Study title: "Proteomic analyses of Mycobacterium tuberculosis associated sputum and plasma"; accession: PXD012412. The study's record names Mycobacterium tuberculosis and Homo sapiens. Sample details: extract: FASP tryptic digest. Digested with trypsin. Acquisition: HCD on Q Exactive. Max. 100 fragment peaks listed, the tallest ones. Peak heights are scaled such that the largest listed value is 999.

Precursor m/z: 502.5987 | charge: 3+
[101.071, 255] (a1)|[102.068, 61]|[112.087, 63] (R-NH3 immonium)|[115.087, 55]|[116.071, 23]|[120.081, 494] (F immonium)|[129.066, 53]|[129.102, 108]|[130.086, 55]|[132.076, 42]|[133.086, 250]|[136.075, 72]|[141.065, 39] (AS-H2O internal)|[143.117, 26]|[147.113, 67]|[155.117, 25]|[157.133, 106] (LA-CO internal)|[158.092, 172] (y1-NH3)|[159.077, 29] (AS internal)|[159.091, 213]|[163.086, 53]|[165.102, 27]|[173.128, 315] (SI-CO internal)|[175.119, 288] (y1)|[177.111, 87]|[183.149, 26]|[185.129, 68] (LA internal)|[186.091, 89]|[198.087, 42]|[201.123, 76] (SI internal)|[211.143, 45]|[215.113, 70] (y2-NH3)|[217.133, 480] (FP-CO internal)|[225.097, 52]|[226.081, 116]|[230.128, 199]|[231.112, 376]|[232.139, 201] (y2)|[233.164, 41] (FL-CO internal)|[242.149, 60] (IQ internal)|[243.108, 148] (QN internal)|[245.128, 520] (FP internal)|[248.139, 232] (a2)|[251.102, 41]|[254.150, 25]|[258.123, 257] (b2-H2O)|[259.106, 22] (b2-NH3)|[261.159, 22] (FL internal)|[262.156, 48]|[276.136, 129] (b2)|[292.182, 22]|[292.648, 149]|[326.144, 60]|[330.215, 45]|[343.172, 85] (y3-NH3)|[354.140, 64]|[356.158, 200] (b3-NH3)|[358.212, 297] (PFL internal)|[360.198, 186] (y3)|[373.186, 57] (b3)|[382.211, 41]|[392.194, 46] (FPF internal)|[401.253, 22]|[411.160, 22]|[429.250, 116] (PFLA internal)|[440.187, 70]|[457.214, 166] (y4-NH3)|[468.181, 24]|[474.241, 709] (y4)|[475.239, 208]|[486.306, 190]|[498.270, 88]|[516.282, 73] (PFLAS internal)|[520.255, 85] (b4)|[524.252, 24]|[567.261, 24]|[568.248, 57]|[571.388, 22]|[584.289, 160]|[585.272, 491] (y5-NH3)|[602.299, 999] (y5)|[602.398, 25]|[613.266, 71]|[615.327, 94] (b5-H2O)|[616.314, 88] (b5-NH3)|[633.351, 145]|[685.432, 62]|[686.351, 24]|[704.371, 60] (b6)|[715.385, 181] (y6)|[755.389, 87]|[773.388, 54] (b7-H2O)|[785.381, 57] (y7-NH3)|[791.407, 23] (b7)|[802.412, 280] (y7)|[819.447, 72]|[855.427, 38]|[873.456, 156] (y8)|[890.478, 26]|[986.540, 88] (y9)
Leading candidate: QFPFLASIQNQGR
Certainty: confident, 99%
Elemental formula: C68H104N20O19; Intensity explained: 68%; Cleavages seen: 11 of 12; Source protein: Azurocidin (AZU1, P20160); Species: Homo sapiens; Neutral mass: 1504.774 Da